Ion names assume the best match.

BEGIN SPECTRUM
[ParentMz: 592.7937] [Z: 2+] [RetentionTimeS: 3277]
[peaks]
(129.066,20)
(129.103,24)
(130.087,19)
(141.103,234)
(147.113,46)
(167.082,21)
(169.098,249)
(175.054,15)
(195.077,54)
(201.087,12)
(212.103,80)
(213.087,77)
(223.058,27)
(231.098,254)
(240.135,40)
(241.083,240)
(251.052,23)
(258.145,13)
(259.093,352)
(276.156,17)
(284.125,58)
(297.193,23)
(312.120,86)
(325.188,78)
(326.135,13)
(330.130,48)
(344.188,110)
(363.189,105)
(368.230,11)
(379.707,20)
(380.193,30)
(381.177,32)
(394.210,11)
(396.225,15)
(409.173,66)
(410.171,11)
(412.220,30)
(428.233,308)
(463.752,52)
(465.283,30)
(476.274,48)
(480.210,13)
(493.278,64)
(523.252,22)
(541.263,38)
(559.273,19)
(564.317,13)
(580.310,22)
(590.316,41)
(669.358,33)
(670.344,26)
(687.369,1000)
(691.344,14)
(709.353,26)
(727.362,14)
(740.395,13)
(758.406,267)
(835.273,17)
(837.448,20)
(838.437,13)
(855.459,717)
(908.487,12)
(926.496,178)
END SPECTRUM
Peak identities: 147.113 y1 +K, 276.156 y2 +E, 363.189 y3 +S, 476.274 y4 +I, 590.316 y5 +N, 687.369 y6 +P, 344.188 y6 2+, 758.406 y7 +A, 379.707 y7 2+, 855.459 y8 +P, 428.233 y8 2+, 926.496 y9 +A, 463.752 y9 2+, 259.093 b2 +EE, 330.130 b3 +A, 129.103 y1-H2O, 130.087 y1-NH3, 258.145 y2-H2O, 669.358 y6-H2O, 670.344 y6-NH3, 740.395 y7-H2O, 837.448 y8-H2O, 838.437 y8-NH3, 908.487 y9-H2O, 241.083 b2-H2O, 312.120 b3-H2O, 409.173 b4-H2O, 480.210 b5-H2O, 231.098 a2, 141.103 int AP-CO, 169.098 int AP, 201.087 int EA, 212.103 int PN, 240.135 int APA, 325.188 int PNI, 380.193 int PAPN, 396.225 int APNI, 412.220 int PNIS, 493.278 int PAPNI, 541.263 int PNISE, 580.310 int PAPNIS
First choice: EEAPAPNISEK
Assignment confidence: 0.99
Calculated mass: 1183.5721 Da; Precursor mass error: +0.6 ppm; Matched intensity: 90%; Bond coverage: 9 of 10; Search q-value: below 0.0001; Observed mass: 1183.573 Da; Termini: one end was not made by the enzyme; Stretches of unproven order: none

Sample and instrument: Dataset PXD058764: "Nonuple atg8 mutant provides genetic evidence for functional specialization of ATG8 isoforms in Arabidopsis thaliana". The origin of the sample is Arabidopsis thaliana. Sample details: strain: Col-0; material: seedlings, 7-day-old; extract: streptavidin pull-down of biotinylated proteins, on-bead trypsin digest. The proteins had been digested by trypsin. Instrument = Orbitrap Exploris 480; fragmentation = HCD.